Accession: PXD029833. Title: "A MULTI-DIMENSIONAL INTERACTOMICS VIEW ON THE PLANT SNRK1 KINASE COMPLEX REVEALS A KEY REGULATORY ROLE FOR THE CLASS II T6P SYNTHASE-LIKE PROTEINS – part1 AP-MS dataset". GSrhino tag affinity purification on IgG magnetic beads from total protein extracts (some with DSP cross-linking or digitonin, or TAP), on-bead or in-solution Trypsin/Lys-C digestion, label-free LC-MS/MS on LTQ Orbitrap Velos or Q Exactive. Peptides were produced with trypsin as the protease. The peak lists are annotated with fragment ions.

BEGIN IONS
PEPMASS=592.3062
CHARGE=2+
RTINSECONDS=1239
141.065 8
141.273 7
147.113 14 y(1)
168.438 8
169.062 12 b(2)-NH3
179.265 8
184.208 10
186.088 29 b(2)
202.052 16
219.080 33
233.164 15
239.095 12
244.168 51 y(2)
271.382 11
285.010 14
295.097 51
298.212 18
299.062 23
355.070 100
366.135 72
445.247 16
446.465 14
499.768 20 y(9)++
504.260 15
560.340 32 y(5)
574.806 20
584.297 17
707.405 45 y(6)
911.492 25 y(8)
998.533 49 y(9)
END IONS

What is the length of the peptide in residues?
The peptide is 11 residues long.

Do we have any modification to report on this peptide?
Modifications to report: none.

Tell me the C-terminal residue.
Lysine [K].

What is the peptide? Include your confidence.
ANSGFFTSKPK - almost certain